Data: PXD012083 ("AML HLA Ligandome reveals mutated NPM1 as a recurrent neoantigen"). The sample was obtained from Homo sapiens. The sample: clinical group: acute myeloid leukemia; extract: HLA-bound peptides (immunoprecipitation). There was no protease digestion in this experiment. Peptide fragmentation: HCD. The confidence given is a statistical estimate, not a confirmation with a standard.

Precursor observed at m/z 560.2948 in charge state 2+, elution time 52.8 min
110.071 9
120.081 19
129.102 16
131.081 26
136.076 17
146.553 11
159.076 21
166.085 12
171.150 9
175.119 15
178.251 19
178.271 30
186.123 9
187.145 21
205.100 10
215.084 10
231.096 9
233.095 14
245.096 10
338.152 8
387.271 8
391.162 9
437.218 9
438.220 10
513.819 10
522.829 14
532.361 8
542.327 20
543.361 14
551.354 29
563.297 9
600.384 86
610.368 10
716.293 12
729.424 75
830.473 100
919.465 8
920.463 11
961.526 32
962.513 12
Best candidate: SAMTEGGVVLR, 0.99
Theoretical neutral mass: 1118.5754 Da
Precursor mass error: -0.3 ppm
Matched intensity: 51%
Bonds covered: 7 of 10
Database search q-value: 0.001
Stretches of unproven order: S1-A2, G7-V8, V9-L10
Ion assignments:
110.071 9 ?
120.081 19 ?
129.102 16 ?
131.081 26 a2
136.076 17 ?
146.553 11 ?
159.076 21 b2
166.085 12 ?
171.150 9 ?
175.119 15 y1
178.251 19 ?
178.271 30 ?
186.123 9 ?
187.145 21 ?
205.100 10 internal MT-CO
215.084 10 internal MT-H2O
231.096 9 internal TE
233.095 14 internal MT
245.096 10 ?
338.152 8 ?
387.271 8 y3
391.162 9 b4
437.218 9 ?
438.220 10 ?
513.819 10 ?
522.829 14 ?
532.361 8 ?
542.327 20 ?
543.361 14 y5
551.354 29 ?
563.297 9 ?
600.384 86 y6
610.368 10 ?
716.293 12 ?
729.424 75 y7
830.473 100 y8
919.465 8 ?
920.463 11 ?
961.526 32 ?
962.513 12 ?